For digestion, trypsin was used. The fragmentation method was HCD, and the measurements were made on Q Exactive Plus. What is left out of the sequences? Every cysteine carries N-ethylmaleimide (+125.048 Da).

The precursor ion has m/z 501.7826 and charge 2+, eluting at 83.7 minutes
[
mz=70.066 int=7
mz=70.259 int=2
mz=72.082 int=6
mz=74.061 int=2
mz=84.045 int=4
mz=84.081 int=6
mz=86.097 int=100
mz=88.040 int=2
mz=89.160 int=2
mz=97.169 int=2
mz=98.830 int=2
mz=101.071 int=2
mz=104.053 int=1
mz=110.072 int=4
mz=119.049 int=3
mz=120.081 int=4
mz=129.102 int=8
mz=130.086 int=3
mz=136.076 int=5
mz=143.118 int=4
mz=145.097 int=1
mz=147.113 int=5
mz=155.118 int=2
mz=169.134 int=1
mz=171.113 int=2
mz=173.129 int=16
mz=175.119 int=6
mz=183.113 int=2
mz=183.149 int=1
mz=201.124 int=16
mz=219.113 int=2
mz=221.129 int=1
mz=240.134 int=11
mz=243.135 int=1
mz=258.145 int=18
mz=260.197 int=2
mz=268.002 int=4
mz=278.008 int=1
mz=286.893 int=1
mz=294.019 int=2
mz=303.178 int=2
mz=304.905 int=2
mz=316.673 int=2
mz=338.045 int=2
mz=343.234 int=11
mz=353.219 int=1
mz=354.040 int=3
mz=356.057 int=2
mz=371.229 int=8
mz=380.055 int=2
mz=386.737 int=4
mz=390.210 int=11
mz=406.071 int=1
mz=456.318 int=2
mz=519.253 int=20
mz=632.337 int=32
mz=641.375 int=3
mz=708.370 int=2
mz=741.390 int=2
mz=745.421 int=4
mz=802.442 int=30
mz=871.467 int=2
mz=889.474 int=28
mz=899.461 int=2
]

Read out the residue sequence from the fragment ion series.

The precursor has m/z 501.7826 and charge 2+, which gives a neutral mass of 1001.551 Da.

Take water plus a proton (19.018) as the start and read the y series from the C-terminus:
y1 175.119: +156.101 = R
y 303.178: +128.059 = a gap consistent with Q, or A + G
y 390.210: +87.032 = S
y 519.253: +129.043 = E
y 632.337: +113.084 = L/I
y 745.421: +113.084 = L/I
y 802.442: +57.021 = G
y 889.474: +87.032 = S
Beyond the last y ion, up to the whole peptide (MH+): 113.08 = L/I

The b series goes from the N-terminus, and its starting value is a proton (1.007):
b2 201.124: +200.117 = a gap consistent with L/I + S, or T + V
b3 258.145: +57.021 = G
b4 371.229: +113.084 = L/I

Sequence with mass gaps: LSGLLES<gap 128.059>R. Any L could be I.

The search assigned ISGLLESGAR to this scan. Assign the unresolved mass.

128.059 Da is GA, whose residues add up to 128.059.
Total: 1001.551 Da calculated, 1001.551 Da from the precursor.

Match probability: 99%
Labelled peaks:
- y1, 175.119
- y3, 303.178
- y4, 390.210
- y5, 519.253
- y6, 632.337
- y6++, 316.673
- y7, 745.421
- y8, 802.442
- y9, 889.474
- b2, 201.124
- b3, 258.145
- b4, 371.229
- y9-H2O, 871.467
- b2-H2O, 183.113
- b3-H2O, 240.134
- b4-H2O, 353.219
- a2, 173.129
- a4, 343.234
- internal GL-CO, 143.118
- internal GL, 171.113
- internal LE, 243.135
- imm(E-H2O), 84.045
- imm(L/I), 86.097